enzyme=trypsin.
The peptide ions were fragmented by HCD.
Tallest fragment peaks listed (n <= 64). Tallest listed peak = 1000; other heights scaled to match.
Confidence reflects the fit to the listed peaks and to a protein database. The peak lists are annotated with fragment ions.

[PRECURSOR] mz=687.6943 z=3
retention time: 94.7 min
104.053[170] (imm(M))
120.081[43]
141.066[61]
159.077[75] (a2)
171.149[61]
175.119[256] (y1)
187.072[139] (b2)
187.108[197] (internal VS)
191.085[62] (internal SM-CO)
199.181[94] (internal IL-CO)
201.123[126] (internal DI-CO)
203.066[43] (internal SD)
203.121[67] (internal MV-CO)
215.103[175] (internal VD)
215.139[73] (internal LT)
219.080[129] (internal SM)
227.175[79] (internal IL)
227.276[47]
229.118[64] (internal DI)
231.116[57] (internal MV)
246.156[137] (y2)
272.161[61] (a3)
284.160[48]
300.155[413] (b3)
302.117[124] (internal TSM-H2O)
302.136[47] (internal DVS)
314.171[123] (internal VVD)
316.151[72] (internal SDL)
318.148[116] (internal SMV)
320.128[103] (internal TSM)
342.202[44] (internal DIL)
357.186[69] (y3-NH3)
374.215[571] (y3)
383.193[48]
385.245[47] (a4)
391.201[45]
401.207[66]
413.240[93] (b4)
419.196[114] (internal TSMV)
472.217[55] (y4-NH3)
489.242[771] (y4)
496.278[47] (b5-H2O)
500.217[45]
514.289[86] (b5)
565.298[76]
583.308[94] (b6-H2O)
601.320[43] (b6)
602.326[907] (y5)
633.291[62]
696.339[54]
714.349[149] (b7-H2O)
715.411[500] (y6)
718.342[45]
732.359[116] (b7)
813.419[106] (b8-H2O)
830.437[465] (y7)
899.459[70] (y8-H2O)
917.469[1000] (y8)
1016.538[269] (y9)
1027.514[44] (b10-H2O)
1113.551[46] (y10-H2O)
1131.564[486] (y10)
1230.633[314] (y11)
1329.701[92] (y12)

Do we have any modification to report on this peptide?
No.

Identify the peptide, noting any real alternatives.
{"ADILTSMVVDVSDLLDQAR": "fairly high"}

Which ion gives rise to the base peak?
Assignment for m/z 917.469: y8, i.e. the last 8 residues (SDLLDQAR), charge 1+.

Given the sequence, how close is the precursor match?
Expected m/z 687.6893; deviation +7.3 ppm.

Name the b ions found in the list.
b2, b3, b4, b5, b6 and b7.